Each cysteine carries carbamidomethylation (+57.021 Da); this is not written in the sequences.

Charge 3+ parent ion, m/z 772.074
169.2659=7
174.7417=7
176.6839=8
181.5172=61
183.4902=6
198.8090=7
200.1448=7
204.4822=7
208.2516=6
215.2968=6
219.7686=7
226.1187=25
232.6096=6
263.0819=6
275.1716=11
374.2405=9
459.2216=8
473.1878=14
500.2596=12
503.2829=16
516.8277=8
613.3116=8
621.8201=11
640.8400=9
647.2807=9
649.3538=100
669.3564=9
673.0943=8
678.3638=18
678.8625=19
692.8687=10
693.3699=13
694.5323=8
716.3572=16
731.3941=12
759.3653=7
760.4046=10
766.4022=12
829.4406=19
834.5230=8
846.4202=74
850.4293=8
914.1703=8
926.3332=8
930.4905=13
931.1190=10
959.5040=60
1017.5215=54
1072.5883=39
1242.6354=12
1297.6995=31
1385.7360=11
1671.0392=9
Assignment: IKESGSNITSPQLLDDIEVQK
How sure: 0.99
Modified residues: none; Molecular formula: C99H168N26O37; Theoretical neutral mass: 2313.2064 Da; Backbone bonds with an ion: 11 of 20; Taxon: Chlamydomonas reinhardtii; Neutral mass: 2313.200 Da; Residues whose order the peaks leave open: I1-N7, P11-Q12, D16-I17, Q20-K21
Peaks accounted for: 275.1716 is y2 +QK; 374.2405 is y3 +V; 503.2829 is y4 +E; 731.3941 is y6 +DI; 846.4202 is y7 +D; 959.5040 is y8 +L; 1072.5883 is y9 +L; 1297.6995 is y11 +PQ; 649.3538 is y11++; 692.8687 is y12++ +S; 716.3572 is b7; 829.4406 is b8 +I; 930.4905 is b9 +T; 1017.5215 is b10 +S; 1242.6354 is b12 +PQ; 621.8201 is b12++; 678.3638 is b13++ +L; 640.8400 is y11-NH3++; 500.2596 is b10-H2O++; 613.3116 is b12-NH3++; 669.3564 is b13-H2O++; 766.4022 is p-NH3+++; 226.1187 is internal PQ; 473.1878 is internal DDIE; 678.8625 is b13++ M+1; 693.3699 is y12++ M+1

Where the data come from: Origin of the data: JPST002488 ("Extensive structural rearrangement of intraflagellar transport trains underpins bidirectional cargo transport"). Sample organism: Chlamydomonas reinhardtii. The study determines the structure of retrograde intraflagellar transport trains in Chlamydomonas cilia using cryo-electron tomography and in situ cross-linking mass spectrometry. Cilia from a temperature-sensitive dynein-2 mutant, shifted to the restrictive temperature to enrich retrograde trains, were cross-linked with DSSO during deciliation. Size-exclusion fractions of the digest were analysed by LC-MS in two independent preparations. Recorded for this sample: strain: CC-4422 (dhc1b-3, mt+); genotype: dhc1b-3 temperature-sensitive dynein-2 heavy chain mutant; material: cilia; treatment: 34 °C for 10 hours, in situ DSSO cross-linking; medium: Tris-acetate-phosphate (TAP); extract: DSSO cross-linked peptides, size exclusion chromatography fraction; fraction: SEC C4. The peptides come from proteins digested with trypsin. Acquired on Orbitrap Eclipse.